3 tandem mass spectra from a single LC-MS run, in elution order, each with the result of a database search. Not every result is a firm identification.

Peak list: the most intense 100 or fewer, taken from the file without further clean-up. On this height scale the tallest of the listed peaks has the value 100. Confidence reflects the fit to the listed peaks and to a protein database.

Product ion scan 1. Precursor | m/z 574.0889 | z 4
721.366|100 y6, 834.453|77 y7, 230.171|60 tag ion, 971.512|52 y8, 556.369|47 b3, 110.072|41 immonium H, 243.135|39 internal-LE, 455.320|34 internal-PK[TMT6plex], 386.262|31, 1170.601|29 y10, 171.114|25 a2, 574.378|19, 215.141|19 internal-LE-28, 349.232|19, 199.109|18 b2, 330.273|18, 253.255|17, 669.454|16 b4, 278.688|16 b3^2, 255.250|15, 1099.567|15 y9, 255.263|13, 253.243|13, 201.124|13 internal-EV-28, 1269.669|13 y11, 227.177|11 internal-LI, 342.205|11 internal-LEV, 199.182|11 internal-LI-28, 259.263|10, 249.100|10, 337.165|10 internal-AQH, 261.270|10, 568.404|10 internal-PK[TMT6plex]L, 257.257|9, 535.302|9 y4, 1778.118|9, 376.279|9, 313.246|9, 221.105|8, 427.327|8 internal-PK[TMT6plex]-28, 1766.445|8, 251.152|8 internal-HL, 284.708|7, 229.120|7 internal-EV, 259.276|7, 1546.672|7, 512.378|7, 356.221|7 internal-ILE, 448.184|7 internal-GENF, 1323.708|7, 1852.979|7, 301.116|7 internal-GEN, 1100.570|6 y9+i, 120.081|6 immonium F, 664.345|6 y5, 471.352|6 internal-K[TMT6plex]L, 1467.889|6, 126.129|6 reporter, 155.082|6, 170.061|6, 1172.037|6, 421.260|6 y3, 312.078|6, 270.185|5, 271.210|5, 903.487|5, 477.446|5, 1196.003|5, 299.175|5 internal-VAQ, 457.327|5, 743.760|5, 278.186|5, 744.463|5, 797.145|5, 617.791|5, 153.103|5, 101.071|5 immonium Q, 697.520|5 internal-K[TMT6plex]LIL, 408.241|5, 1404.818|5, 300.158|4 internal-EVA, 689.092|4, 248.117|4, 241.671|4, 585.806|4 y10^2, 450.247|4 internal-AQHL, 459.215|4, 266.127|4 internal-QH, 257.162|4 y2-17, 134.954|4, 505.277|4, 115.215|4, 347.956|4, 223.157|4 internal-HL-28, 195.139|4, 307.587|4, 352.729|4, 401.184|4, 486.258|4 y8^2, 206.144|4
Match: TPK[TMT6plex]LILEVAQHLGENFVR 99%

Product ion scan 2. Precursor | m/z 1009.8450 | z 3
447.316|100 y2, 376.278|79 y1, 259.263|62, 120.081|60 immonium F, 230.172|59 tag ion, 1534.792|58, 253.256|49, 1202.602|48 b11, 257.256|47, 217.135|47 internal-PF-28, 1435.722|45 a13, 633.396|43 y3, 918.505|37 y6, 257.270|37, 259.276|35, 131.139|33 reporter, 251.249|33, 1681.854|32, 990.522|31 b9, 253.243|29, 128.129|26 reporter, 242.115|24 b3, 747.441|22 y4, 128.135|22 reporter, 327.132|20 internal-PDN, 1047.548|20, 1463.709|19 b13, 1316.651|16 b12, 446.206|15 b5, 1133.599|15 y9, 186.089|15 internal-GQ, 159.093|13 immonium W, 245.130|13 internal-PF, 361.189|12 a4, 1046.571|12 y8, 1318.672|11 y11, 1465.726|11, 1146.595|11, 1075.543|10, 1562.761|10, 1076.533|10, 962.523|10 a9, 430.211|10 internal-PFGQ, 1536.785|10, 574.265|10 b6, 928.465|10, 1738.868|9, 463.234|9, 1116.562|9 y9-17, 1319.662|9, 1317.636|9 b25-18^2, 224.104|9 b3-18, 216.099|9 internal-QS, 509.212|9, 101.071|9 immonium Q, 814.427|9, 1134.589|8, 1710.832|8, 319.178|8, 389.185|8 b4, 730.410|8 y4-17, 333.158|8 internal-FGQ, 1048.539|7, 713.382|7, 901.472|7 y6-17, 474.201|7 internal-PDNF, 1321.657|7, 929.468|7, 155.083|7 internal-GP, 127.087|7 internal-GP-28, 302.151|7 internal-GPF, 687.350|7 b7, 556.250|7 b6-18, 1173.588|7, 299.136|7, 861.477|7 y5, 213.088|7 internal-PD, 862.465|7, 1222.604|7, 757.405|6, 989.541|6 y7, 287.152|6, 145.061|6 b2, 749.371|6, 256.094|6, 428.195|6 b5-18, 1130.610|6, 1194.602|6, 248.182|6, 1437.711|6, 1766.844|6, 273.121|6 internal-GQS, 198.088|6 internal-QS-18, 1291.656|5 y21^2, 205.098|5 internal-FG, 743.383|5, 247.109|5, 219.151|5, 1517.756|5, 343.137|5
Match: SGPFGQIFRPDNFVFGQSGAGNNWAK[TMT6plex] 98%

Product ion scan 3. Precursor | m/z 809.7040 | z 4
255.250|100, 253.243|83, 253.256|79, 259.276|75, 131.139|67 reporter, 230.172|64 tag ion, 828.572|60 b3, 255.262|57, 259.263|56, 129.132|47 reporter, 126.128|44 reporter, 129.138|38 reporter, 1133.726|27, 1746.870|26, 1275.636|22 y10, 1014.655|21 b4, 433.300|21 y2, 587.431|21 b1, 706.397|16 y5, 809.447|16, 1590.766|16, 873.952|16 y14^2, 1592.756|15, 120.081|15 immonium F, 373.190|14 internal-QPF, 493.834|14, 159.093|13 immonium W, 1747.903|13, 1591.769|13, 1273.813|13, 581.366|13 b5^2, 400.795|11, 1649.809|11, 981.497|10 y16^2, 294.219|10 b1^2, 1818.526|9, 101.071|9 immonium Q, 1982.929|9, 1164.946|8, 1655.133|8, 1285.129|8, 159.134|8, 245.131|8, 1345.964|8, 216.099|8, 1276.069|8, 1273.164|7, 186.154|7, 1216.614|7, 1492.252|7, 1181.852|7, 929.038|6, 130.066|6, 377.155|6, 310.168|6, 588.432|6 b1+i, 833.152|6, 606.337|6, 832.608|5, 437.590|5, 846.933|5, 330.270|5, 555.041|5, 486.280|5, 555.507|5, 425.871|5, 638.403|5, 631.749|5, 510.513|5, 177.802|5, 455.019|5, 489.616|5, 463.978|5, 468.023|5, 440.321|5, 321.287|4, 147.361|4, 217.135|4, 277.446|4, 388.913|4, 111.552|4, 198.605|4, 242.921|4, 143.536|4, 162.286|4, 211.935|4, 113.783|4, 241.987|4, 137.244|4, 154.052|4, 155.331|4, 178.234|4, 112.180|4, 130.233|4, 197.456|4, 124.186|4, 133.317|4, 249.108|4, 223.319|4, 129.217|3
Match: [TMT6plex]-K[TMT6plex]IQWFLSQPFQVAEVFTGSEGK[TMT6plex] with a sodium ion in place of a proton (+21.982 Da); the site is not settled 40%

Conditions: The sample comes from Mytilus galloprovincialis. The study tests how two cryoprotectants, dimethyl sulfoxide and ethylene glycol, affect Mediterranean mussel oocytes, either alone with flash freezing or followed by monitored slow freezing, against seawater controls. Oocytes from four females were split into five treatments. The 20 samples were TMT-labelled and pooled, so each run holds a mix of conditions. Enzymatic digestion was performed using trypsin. The instrument used was LTQ Orbitrap Elite.